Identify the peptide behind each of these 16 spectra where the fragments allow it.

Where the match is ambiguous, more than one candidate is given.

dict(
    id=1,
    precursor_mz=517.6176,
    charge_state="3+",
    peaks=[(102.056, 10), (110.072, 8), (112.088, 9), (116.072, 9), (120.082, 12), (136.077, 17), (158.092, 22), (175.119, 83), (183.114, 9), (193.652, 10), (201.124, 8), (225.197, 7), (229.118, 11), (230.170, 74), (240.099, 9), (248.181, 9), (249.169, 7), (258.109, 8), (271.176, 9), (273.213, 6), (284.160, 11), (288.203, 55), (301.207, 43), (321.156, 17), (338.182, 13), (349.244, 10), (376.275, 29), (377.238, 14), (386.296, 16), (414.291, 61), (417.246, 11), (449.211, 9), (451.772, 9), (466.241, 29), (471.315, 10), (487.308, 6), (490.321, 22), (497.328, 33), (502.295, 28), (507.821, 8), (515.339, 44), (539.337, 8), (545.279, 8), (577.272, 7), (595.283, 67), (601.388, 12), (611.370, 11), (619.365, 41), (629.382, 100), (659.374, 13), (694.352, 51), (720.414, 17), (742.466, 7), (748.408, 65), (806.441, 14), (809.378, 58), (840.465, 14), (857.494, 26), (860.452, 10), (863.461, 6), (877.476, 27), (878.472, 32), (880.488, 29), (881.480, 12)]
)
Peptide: (tmt)-AITNLDVEQYR, probability 99%
Modified residues: a TMT 6/10/11-plex tag on the N-terminus; Protein match: Glycerol-3-phosphate dehydrogenase, mitochondrial (Gpd2, P35571); Position in protein: 125-135; Observed mass: 1549.831 Da
Interpreted peaks: 175.119 [y(1)] | 338.182 [y(2)] | 466.241 [y(3)] | 595.283 [y(4)] | 694.352 [y(5)] | 809.378 [y(6)] | 301.207 [b(1)] | 414.291 [b(2)] | 515.339 [b(3)] | 629.382 [b(4)] | 742.466 [b(5)] | 857.494 [b(6)] | 158.092 [y(1)-NH3] | 321.156 [y(2)-NH3] | 449.211 [y(3)-NH3] | 577.272 [y(4)-H2O] | 497.328 [b(3)-H2O] | 611.370 [b(4)-H2O] | 840.465 [b(6)-NH3] | 273.213 [a(1)] | 386.296 [a(2)] | 601.388 [a(4)] | 201.124 [int. LD-CO] | 229.118 [int. LD] | 240.099 [int. EQ-H2O] | 258.109 [int. EQ] | 102.056 [immonium E] | 112.088 [immonium R-NH3] | 136.077 [immonium Y] | 230.170 [whole tag]

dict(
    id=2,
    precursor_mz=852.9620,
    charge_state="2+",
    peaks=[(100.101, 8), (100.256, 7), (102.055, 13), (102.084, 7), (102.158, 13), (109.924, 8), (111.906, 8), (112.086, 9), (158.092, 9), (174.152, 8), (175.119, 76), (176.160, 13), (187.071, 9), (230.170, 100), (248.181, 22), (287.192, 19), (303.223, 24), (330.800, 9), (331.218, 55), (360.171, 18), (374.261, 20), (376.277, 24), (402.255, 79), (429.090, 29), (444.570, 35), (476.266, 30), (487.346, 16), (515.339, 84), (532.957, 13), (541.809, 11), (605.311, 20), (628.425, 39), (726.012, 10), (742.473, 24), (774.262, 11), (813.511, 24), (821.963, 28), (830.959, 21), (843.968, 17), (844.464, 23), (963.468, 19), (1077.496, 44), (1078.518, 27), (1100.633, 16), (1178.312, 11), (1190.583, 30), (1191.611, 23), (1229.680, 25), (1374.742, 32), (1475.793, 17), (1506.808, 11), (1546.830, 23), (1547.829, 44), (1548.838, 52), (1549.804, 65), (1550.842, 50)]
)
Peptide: (tmt)-TALINATGEEVAMR, probability 99%
Modified residues: a TMT 6/10/11-plex tag on the N-terminus; Observed mass: 1703.909 Da
Interpreted peaks: 175.119 [y(1)] | 476.266 [y(4)] | 605.311 [y(5)] | 963.468 [y(9)] | 1077.496 [y(10)] | 1190.583 [y(11)] | 331.218 [b(1)] | 402.255 [b(2)] | 515.339 [b(3)] | 628.425 [b(4)] | 742.473 [b(5)] | 813.511 [b(6)] | 1100.633 [b(9)] | 1229.680 [b(10)] | 158.092 [y(1)-NH3] | 360.171 [y(3)-NH3] | 303.223 [a(1)] | 374.261 [a(2)] | 487.346 [a(3)] | 843.968 [parent-H2O++] | 844.464 [parent-NH3++] | 187.071 [int. GE] | 102.055 [immonium E] | 112.086 [immonium R-NH3] | 230.170 [whole tag]

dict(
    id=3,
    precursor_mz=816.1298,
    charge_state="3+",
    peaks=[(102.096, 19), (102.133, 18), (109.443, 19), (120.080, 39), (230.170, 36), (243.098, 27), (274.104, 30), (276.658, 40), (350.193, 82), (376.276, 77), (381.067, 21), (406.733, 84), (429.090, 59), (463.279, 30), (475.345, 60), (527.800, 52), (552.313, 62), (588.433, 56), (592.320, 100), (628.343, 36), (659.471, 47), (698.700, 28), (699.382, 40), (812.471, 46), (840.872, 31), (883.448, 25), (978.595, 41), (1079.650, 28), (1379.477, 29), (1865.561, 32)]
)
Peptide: (tmt)-GQHFILEEAITGDFALVK(tmt), probability 99%
Modified residues: a TMT 6/10/11-plex tag on the N-terminus and a TMT 6/10/11-plex tag on K18; Protein match: Succinyl-CoA:3-ketoacid coenzyme A transferase 1, mitochondrial (Oxct1, B2GV06); Position in protein: 194-211; Observed mass: 2445.368 Da
Interpreted peaks: 376.276 [y(1)] | 475.345 [y(2)] | 588.433 [y(3)] | 659.471 [y(4)] | 978.595 [y(7)] | 1079.650 [y(8)] | 552.313 [b(3)] | 276.658 [b(3)++] | 699.382 [b(4)] | 350.193 [b(4)++] | 812.471 [b(5)] | 406.733 [b(5)++] | 463.279 [b(6)++] | 527.800 [b(7)++] | 592.320 [b(8)++] | 274.104 [int. TGD] | 120.080 [immonium F] | 230.170 [whole tag]

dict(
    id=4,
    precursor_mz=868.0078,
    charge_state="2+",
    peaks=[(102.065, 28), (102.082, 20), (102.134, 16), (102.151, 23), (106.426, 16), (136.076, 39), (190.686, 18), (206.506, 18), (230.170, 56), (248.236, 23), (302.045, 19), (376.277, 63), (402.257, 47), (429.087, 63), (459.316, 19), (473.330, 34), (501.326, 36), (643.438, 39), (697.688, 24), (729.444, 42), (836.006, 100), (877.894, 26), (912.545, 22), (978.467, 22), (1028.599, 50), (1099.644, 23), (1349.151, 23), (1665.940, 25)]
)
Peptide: (tmt)-TAVLDAIDALM(ox)K(tmt), probability 90%
Modified residues: a TMT 6/10/11-plex tag on the N-terminus, oxidation on M11 and a TMT 6/10/11-plex tag on K12; Protein match: Ran GTPase-activating protein 1 (Rangap1, A0A0G2K5R3); Position in protein: 535-546; Observed mass: 1734.001 Da
Interpreted peaks: 376.277 [y(1)] | 402.257 [b(2)] | 501.326 [b(3)] | 729.444 [b(5)] | 1028.599 [b(8)] | 1099.644 [b(9)] | 459.316 [y(2)-CH4SO] | 643.438 [y(4)-CH4SO] | 473.330 [a(3)] | 230.170 [whole tag]

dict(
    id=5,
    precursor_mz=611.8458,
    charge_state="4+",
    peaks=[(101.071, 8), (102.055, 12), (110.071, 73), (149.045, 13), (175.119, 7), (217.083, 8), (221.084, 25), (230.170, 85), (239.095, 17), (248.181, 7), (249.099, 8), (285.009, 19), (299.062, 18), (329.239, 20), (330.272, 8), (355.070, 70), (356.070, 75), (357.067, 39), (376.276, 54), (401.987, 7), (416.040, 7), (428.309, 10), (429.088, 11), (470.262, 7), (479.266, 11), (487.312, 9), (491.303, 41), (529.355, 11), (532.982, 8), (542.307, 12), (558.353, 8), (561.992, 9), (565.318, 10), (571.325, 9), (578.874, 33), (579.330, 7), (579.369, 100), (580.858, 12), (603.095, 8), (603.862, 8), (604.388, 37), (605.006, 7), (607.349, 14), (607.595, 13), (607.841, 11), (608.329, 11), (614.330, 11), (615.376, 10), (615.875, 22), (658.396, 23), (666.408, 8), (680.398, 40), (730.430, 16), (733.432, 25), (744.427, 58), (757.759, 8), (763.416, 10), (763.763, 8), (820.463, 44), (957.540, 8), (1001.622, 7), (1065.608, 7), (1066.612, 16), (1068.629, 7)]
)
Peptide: (tmt)-VVTESQK(tmt)EQHSELDK(tmt), probability 99%
Modified residues: a TMT 6/10/11-plex tag on the N-terminus, a TMT 6/10/11-plex tag on K7 and a TMT 6/10/11-plex tag on K15; Observed mass: 2443.354 Da
Interpreted peaks: 376.276 [y(1)] | 491.303 [y(2)] | 604.388 [y(3)] | 733.432 [y(4)] | 820.463 [y(5)] | 479.266 [y(6)++] | 329.239 [b(1)] | 428.309 [b(2)] | 529.355 [b(3)] | 658.396 [b(4)] | 615.875 [b(7)++] | 680.398 [b(8)++] | 744.427 [b(9)++] | 542.307 [b(10)+++] | 614.330 [b(12)+++] | 470.262 [y(6)-H2O++] | 607.349 [parent-H2O++++] | 607.595 [parent-NH3++++] | 217.083 [int. ES] | 487.312 [int. K(tmt)E] | 101.071 [immonium Q] | 102.055 [immonium E] | 110.071 [immonium H] | 230.170 [whole tag] | 607.841 [parent-NH3++++ M+1]

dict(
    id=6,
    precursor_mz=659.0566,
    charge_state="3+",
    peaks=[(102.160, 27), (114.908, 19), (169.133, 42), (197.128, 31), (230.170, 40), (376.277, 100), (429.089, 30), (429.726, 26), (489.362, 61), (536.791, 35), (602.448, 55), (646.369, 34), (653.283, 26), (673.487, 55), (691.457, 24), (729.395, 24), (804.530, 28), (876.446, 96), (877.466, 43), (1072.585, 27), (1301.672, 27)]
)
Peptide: (tmt)-DSTLTEPVVMALLK(tmt), probability 99%
Modified residues: a TMT 6/10/11-plex tag on the N-terminus and a TMT 6/10/11-plex tag on K14; Protein match: Serine/threonine-protein phosphatase 2A 56 kDa regulatory subunit (Ppp2r5c, A0A8I6A0C3); Position in protein: 278-291; Observed mass: 1974.148 Da
Interpreted peaks: 376.277 [y(1)] | 489.362 [y(2)] | 602.448 [y(3)] | 673.487 [y(4)] | 804.530 [y(5)] | 646.369 [b(4)] | 876.446 [b(6)] | 1072.585 [b(8)] | 729.395 [b(5)-H2O] | 169.133 [int. PV-CO] | 197.128 [int. PV] | 230.170 [whole tag]

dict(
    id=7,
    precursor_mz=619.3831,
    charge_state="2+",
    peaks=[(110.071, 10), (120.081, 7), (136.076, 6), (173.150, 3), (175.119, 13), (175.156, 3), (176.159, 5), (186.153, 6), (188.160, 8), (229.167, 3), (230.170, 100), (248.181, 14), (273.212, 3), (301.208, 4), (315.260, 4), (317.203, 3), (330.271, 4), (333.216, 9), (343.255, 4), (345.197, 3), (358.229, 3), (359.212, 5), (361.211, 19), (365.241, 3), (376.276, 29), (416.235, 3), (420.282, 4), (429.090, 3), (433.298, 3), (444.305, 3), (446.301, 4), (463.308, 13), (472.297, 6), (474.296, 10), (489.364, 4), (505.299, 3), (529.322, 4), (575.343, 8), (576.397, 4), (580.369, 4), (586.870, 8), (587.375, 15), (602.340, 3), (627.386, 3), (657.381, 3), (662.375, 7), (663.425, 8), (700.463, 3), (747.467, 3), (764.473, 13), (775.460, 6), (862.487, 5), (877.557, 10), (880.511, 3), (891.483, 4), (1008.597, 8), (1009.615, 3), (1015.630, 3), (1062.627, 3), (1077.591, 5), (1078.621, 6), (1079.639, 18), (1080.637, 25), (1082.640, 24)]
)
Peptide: (tmt)-MITSLSK(tmt), probability 99%
Modified residues: a TMT 6/10/11-plex tag on the N-terminus and a TMT 6/10/11-plex tag on K7; Observed mass: 1236.752 Da
Interpreted peaks: 376.276 [y(1)] | 463.308 [y(2)] | 576.397 [y(3)] | 663.425 [y(4)] | 764.473 [y(5)] | 877.557 [y(6)] | 361.211 [b(1)] | 474.296 [b(2)] | 575.343 [b(3)] | 662.375 [b(4)] | 775.460 [b(5)] | 862.487 [b(6)] | 333.216 [a(1)] | 446.301 [a(2)] | 747.467 [a(5)] | 230.170 [whole tag]

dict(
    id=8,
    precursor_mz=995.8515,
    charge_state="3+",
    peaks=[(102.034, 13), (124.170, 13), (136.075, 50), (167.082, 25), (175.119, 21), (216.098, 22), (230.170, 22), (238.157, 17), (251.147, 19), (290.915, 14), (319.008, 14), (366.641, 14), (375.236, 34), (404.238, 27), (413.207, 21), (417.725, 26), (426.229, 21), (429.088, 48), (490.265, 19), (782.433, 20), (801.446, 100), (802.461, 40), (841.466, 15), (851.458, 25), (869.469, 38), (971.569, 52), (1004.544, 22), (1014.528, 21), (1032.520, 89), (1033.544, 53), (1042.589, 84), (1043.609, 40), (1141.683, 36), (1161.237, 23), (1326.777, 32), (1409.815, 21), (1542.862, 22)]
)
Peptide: (tmt)-SSPPPSSYPSVENTGGAVAGLPLTDLSR, probability 90%
Modified residues: a TMT 6/10/11-plex tag on the N-terminus; Protein match: NADH:ubiquinone oxidoreductase subunit V3 (Ndufv3, G3V644); Position in protein: 80-107; Observed mass: 2984.533 Da
Interpreted peaks: 175.119 [y(1)] | 375.236 [y(3)] | 490.265 [y(4)] | 801.446 [y(7)] | 971.569 [y(9)] | 1042.589 [y(10)] | 404.238 [b(2)] | 782.433 [b(6)] | 869.469 [b(7)] | 1032.520 [b(8)] | 851.458 [b(7)-H2O] | 1014.528 [b(8)-H2O] | 841.466 [a(7)] | 216.098 [int. NT] | 413.207 [int. PSVE] | 136.075 [immonium Y] | 230.170 [whole tag]

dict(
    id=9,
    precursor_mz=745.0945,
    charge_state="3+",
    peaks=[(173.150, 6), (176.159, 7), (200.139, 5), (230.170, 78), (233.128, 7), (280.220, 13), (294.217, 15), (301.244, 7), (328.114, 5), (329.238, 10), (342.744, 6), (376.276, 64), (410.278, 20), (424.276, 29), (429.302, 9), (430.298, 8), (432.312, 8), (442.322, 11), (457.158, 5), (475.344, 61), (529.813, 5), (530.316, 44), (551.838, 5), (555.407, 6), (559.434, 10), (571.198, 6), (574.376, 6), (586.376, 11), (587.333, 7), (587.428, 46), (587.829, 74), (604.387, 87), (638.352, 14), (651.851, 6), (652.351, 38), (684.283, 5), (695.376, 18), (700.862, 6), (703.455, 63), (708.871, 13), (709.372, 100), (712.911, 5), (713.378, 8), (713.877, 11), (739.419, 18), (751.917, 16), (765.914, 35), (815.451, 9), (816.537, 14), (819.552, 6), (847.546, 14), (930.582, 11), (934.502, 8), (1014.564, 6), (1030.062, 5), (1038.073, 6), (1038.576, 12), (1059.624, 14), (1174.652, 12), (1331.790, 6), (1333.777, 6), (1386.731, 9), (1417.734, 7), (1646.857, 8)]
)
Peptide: (tmt)-K(tmt)PYPDDENLVEVK(tmt), probability 99%
Modified residues: a TMT 6/10/11-plex tag on the N-terminus, a TMT 6/10/11-plex tag on K1 and a TMT 6/10/11-plex tag on K13; Protein match: Aminopeptidase (Npepps, F1M9V7); Position in protein: 223-235; Observed mass: 2232.262 Da
Interpreted peaks: 376.276 [y(1)] | 475.344 [y(2)] | 604.387 [y(3)] | 703.455 [y(4)] | 816.537 [y(5)] | 930.582 [y(6)] | 1386.731 [y(10)] | 1646.857 [y(12)] | 587.428 [b(1)] | 294.217 [b(1)++] | 342.744 [b(2)++] | 847.546 [b(3)] | 424.276 [b(3)++] | 1059.624 [b(5)] | 530.316 [b(5)++] | 1174.652 [b(6)] | 587.829 [b(6)++] | 652.351 [b(7)++] | 1417.734 [b(8)] | 709.372 [b(8)++] | 765.914 [b(9)++] | 815.451 [b(10)++] | 586.376 [y(3)-H2O] | 700.862 [b(8)-NH3++] | 559.434 [a(1)] | 819.552 [a(3)] | 739.419 [parent-NH3+++] | 328.114 [int. PDD] | 457.158 [int. PDDE] | 571.198 [int. PDDEN] | 684.283 [int. PDDENL] | 230.170 [whole tag]

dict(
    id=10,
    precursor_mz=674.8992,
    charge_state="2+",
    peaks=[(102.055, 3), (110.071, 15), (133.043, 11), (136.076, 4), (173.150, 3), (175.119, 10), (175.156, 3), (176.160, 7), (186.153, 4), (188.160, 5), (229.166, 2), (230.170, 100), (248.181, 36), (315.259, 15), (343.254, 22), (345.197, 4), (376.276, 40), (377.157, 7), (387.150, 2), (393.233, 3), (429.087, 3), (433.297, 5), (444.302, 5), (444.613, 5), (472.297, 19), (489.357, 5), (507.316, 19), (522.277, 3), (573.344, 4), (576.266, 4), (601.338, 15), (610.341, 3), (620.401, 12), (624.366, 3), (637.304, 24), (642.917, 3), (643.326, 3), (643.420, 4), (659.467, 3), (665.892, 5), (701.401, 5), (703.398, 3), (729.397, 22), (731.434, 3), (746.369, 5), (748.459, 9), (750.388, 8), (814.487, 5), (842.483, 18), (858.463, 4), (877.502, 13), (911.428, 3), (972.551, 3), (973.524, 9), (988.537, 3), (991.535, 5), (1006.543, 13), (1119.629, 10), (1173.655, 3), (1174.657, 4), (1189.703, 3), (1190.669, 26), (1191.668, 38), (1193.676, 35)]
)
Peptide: (tmt)-LEEQLMK(tmt), probability 99%
Modified residues: a TMT 6/10/11-plex tag on the N-terminus and a TMT 6/10/11-plex tag on K7; Protein match: DNA topoisomerase 1 (Top1, Q9WUL0); Position in protein: 696-702; Observed mass: 1347.784 Da
Interpreted peaks: 376.276 [y(1)] | 507.316 [y(2)] | 620.401 [y(3)] | 748.459 [y(4)] | 877.502 [y(5)] | 1006.543 [y(6)] | 343.254 [b(1)] | 472.297 [b(2)] | 601.338 [b(3)] | 729.397 [b(4)] | 842.483 [b(5)] | 973.524 [b(6)] | 731.434 [y(4)-NH3] | 988.537 [y(6)-H2O] | 315.259 [a(1)] | 444.302 [a(2)] | 573.344 [a(3)] | 701.401 [a(4)] | 814.487 [a(5)] | 665.892 [parent-H2O++] | 387.150 [int. EEQ] | 102.055 [immonium E] | 230.170 [whole tag]

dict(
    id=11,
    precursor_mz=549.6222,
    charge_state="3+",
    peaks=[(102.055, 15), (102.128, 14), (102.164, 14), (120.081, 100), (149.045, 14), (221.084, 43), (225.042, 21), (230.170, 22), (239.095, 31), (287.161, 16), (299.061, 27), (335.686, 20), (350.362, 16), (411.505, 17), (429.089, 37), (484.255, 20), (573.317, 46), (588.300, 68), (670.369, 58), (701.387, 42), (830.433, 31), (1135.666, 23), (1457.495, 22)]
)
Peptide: (tmt)-WGDIEFPPPFGR, probability 90%
Modified residues: a TMT 6/10/11-plex tag on the N-terminus; Protein match: ATP-citrate synthase (Acly, P16638); Position in protein: 233-244; Observed mass: 1645.845 Da
Interpreted peaks: 573.317 [y(5)] | 287.161 [y(5)++] | 670.369 [y(6)] | 335.686 [y(6)++] | 588.300 [b(3)] | 701.387 [b(4)] | 830.433 [b(5)] | 102.055 [immonium E] | 120.081 [immonium F] | 230.170 [whole tag]

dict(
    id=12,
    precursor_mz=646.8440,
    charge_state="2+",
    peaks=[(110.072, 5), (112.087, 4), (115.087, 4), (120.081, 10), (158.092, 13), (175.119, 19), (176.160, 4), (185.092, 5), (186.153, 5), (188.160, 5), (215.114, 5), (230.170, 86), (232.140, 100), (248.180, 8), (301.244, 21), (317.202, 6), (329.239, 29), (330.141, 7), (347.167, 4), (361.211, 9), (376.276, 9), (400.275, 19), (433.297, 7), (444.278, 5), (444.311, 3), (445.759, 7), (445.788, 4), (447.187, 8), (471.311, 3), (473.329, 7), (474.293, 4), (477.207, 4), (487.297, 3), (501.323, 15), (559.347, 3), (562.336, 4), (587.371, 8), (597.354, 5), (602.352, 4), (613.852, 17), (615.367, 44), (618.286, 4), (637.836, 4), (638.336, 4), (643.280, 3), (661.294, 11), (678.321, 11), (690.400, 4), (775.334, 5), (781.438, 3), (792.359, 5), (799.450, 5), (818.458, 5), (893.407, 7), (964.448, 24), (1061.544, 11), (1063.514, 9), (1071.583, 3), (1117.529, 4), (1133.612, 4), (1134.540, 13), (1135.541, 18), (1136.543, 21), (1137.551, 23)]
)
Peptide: (tmt)-VATNPSFDGR, probability 99%
Modified residues: a TMT 6/10/11-plex tag on the N-terminus; Observed mass: 1291.673 Da
Interpreted peaks: 175.119 [y(1)] | 232.140 [y(2)] | 347.167 [y(3)] | 678.321 [y(6)] | 792.359 [y(7)] | 893.407 [y(8)] | 964.448 [y(9)] | 329.239 [b(1)] | 400.275 [b(2)] | 501.323 [b(3)] | 615.367 [b(4)] | 799.450 [b(6)] | 1061.544 [b(8)] | 158.092 [y(1)-NH3] | 215.114 [y(2)-NH3] | 330.141 [y(3)-NH3] | 477.207 [y(4)-NH3] | 661.294 [y(6)-NH3] | 775.334 [y(7)-NH3] | 597.354 [b(4)-H2O] | 781.438 [b(6)-H2O] | 301.244 [a(1)] | 473.329 [a(3)] | 587.371 [a(4)] | 637.836 [parent-H2O++] | 638.336 [parent-NH3++] | 185.092 [int. PS] | 447.187 [int. PSFD] | 112.087 [immonium R-NH3] | 120.081 [immonium F] | 230.170 [whole tag]

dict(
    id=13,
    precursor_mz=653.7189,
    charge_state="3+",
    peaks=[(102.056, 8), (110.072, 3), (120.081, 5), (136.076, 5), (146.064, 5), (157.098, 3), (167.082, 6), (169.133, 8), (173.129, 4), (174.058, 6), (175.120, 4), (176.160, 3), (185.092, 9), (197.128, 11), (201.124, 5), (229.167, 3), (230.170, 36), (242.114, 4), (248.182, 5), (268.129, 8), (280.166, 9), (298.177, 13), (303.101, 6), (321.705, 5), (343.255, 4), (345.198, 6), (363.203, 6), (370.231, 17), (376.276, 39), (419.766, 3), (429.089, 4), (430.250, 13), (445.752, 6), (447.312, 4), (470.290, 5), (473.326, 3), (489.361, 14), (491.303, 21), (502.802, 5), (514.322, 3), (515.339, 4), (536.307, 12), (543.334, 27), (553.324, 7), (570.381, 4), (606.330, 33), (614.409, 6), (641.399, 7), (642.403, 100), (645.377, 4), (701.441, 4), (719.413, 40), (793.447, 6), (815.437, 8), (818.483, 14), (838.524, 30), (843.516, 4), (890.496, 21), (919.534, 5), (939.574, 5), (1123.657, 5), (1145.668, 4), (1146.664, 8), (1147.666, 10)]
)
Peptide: (tmt)-AEIVPVTTTVLDDK(tmt), probability 99%
Modified residues: a TMT 6/10/11-plex tag on the N-terminus and a TMT 6/10/11-plex tag on K14; Observed mass: 1958.135 Da
Interpreted peaks: 376.276 [y(1)] | 491.303 [y(2)] | 606.330 [y(3)] | 719.413 [y(4)] | 818.483 [y(5)] | 919.534 [y(6)] | 430.250 [b(2)] | 543.334 [b(3)] | 642.403 [b(4)] | 838.524 [b(6)] | 939.574 [b(7)] | 1123.657 [b(9)-H2O] | 515.339 [a(3)] | 614.409 [a(4)] | 169.133 [int. VP-CO] | 173.129 [int. VT-CO] | 197.128 [int. VP] | 201.124 [int. VT] | 280.166 [int. PVT-H2O] | 298.177 [int. PVT] | 102.056 [immonium E] | 230.170 [whole tag]

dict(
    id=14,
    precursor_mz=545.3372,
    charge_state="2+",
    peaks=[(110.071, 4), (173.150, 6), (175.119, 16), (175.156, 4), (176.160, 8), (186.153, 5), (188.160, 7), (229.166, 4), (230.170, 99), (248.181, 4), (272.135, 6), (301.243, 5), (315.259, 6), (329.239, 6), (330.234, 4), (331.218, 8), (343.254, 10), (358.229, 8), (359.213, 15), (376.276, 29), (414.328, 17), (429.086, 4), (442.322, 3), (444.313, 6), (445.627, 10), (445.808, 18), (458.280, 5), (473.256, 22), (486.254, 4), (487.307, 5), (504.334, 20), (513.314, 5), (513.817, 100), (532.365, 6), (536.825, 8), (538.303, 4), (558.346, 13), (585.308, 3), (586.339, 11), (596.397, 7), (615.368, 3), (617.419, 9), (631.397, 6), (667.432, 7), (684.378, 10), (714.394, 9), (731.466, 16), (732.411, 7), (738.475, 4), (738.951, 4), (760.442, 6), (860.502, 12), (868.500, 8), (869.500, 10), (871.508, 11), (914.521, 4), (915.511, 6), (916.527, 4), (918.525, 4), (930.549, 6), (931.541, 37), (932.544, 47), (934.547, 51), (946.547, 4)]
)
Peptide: (tmt)-EALGGGK(tmt), probability 55%
Observed mass: 1088.660 Da
Interpreted peaks: 376.276 [y(1)] | 731.466 [y(6)] | 359.213 [b(1)] | 714.394 [b(6)] | 331.218 [a(1)] | 536.825 [parent-NH3++] | 230.170 [whole tag]

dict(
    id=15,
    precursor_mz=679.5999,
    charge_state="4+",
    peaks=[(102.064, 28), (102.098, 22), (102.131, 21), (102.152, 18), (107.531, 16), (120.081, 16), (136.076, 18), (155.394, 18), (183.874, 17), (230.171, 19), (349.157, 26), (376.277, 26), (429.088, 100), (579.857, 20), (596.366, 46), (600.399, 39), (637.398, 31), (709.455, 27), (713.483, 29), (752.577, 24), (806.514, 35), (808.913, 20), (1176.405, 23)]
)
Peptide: (tmt)-AVSIIEC(cam)DMNVDFDAPLGYK(tmt), probability 90%
Modified residues: a TMT 6/10/11-plex tag on the N-terminus, carbamidomethylation on C7 and a TMT 6/10/11-plex tag on K20; Protein match: Ubiquitin recognition factor in ER-associated degradation protein 1 (Ufd1, Q9ES53); Position in protein: 179-198; Observed mass: 2714.370 Da
Interpreted peaks: 376.277 [y(1)] | 596.366 [y(3)] | 709.455 [y(4)] | 806.514 [y(5)] | 600.399 [b(4)] | 713.483 [b(5)] | 120.081 [immonium F] | 136.076 [immonium Y] | 230.171 [whole tag]

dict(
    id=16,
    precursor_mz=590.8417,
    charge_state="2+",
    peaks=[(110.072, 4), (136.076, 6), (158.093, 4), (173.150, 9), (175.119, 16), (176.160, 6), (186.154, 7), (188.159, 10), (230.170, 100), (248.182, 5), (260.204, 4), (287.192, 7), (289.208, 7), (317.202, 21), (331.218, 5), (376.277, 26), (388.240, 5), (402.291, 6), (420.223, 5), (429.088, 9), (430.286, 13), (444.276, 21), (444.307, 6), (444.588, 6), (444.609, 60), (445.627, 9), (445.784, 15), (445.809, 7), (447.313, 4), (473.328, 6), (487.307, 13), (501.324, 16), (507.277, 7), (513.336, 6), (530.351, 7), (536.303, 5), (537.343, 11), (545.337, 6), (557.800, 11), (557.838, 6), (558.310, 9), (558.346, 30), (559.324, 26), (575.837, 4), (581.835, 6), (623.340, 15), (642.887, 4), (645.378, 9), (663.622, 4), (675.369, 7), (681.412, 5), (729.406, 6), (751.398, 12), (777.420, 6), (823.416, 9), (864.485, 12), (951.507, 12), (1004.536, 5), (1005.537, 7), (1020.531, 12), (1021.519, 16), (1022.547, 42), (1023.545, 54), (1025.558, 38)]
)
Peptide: (tmt)-SLGASC(cam)K(tmt), probability 99%
Modified residues: a TMT 6/10/11-plex tag on the N-terminus, carbamidomethylation on C6 and a TMT 6/10/11-plex tag on K7; Protein match: SPARC/osteonectin, cwcv and kazal like domains proteoglycan 2 (Spock2, A0ABK0M3A9); Position in protein: 240-246; Observed mass: 1179.669 Da
Interpreted peaks: 376.277 [y(1)] | 536.303 [y(2)] | 623.340 [y(3)] | 751.398 [y(5)] | 864.485 [y(6)] | 317.202 [b(1)] | 430.286 [b(2)] | 487.307 [b(3)] | 558.346 [b(4)] | 645.378 [b(5)] | 289.208 [a(1)] | 402.291 [a(2)] | 530.351 [a(4)] | 581.835 [parent-H2O++] | 230.170 [whole tag]

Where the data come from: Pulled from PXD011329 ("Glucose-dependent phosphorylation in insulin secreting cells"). Origin (species): Rattus norvegicus. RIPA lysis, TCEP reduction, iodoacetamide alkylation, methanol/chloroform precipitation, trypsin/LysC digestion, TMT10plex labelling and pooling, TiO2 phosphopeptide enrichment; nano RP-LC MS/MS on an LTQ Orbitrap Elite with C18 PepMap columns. Digested with trypsin. These spectra were measured on LTQ Orbitrap Elite.